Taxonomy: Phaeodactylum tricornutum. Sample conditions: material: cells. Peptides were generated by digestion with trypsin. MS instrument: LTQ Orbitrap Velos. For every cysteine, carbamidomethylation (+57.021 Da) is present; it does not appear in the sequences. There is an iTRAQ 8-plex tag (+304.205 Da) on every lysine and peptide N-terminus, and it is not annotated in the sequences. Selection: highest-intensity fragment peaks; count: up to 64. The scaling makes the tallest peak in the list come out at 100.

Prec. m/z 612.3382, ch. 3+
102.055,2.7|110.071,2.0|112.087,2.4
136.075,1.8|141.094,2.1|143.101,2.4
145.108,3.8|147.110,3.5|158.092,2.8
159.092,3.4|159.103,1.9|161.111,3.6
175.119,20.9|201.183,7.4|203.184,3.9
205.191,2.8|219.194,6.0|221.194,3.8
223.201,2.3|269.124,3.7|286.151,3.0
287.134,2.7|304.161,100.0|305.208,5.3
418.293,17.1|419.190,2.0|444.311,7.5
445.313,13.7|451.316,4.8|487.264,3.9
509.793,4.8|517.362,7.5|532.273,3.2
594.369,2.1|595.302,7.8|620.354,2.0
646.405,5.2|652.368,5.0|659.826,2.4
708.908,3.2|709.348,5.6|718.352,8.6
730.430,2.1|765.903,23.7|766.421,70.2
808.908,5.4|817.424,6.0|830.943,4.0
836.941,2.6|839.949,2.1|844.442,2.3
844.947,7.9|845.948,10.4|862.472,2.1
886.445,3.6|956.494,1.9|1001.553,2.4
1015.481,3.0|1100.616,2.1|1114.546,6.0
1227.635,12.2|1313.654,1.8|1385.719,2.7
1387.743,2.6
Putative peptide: LVESERVWLDER
Est. probability: 99%
Other contenders: -
Modifications: only the fixed ones
Molecular formula: C74[13C]7H131N22[15N]O25
Calculated mass: 1833.9892 Da
Error: +2.0 ppm
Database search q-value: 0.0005
Protein: Uncharacterized protein (PTTT1_LOCUS22563, A0A8J9X3V6)
Order not shown by the fragments: S4-E5
Assigned peaks:
102.055,2.7 "imm E"|110.071,2.0 "unassigned"|112.087,2.4 "imm R-17"
136.075,1.8 "unassigned"|141.094,2.1 "unassigned"|143.101,2.4 "unassigned"
145.108,3.8 "unassigned"|147.110,3.5 "unassigned"|158.092,2.8 "y1-17"
159.092,3.4 "imm W"|159.103,1.9 "unassigned"|161.111,3.6 "unassigned"
175.119,20.9 "y1"|201.183,7.4 "unassigned"|203.184,3.9 "unassigned"
205.191,2.8 "unassigned"|219.194,6.0 "unassigned"|221.194,3.8 "unassigned"
223.201,2.3 "unassigned"|269.124,3.7 "unassigned"|286.151,3.0 "y2-18"
287.134,2.7 "y2-17"|304.161,100.0 "y2"|305.208,5.3 "unassigned"
418.293,17.1 "b1"|419.190,2.0 "y3"|444.311,7.5 "unassigned"
445.313,13.7 "unassigned"|451.316,4.8 "unassigned"|487.264,3.9 "y7(2+)"
509.793,4.8 "b6(2+)"|517.362,7.5 "b2"|532.273,3.2 "y4"
594.369,2.1 "unassigned"|595.302,7.8 "y9(2+)"|620.354,2.0 "unassigned"
646.405,5.2 "b3"|652.368,5.0 "b8(2+)"|659.826,2.4 "y10(2+)"
708.908,3.2 "b9(2+)"|709.348,5.6 "y11(2+)"|718.352,8.6 "y5"
730.430,2.1 "unassigned"|765.903,23.7 "unassigned"|766.421,70.2 "b10(2+)"
808.908,5.4 "unassigned"|817.424,6.0 "y6"|830.943,4.0 "b11(2+)"
836.941,2.6 "unassigned"|839.949,2.1 "unassigned"|844.442,2.3 "unassigned"
844.947,7.9 "unassigned"|845.948,10.4 "unassigned"|862.472,2.1 "b5"
886.445,3.6 "unassigned"|956.494,1.9 "y7-17"|1001.553,2.4 "b6-17"
1015.481,3.0 "unassigned"|1100.616,2.1 "b7-17"|1114.546,6.0 "unassigned"
1227.635,12.2 "unassigned"|1313.654,1.8 "unassigned"|1385.719,2.7 "unassigned"
1387.743,2.6 "unassigned"